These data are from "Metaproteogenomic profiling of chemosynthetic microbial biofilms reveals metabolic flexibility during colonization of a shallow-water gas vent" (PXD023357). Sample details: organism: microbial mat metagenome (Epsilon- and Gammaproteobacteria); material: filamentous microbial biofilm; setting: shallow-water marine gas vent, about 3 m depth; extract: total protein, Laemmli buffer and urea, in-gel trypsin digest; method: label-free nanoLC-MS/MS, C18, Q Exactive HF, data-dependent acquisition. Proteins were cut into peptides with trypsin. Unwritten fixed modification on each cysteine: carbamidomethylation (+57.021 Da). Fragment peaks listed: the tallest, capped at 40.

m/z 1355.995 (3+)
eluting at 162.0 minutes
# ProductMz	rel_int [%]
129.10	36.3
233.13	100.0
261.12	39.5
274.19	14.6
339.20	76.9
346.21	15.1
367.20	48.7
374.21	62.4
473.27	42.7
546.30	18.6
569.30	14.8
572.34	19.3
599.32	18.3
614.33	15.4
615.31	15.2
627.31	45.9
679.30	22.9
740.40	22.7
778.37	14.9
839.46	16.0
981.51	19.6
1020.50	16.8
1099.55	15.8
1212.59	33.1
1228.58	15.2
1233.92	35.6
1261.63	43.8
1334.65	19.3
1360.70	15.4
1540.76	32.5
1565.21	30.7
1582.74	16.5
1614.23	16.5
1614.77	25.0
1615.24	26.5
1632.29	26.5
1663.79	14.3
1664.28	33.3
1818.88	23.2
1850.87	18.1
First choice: [Gln->pyro-Glu]-QVGVPYIVVFLNKEDQLDDEDKEEM[Oxidation]LELVEM[Oxidation]EVR
Confidence: 60%
Could also be: n/a
Ions assigned: 274.19 is y2, 679.30 is y5, 778.37 is y6, 1020.50 is y8, 1614.23 is y26++, 1663.79 is y27++, 367.20 is b4, 627.31 is b6, 740.40 is b7, 839.46 is b8, 615.31 is y5-CH4SO, 339.20 is a4, 599.32 is a6, 1334.65 is precursor-CH4SO+++, 346.21 is int(VVF), 374.21 is int(PYI), 473.27 is int(VPYI), 572.34 is int(PYIVV), 1664.28 is y27++ 13C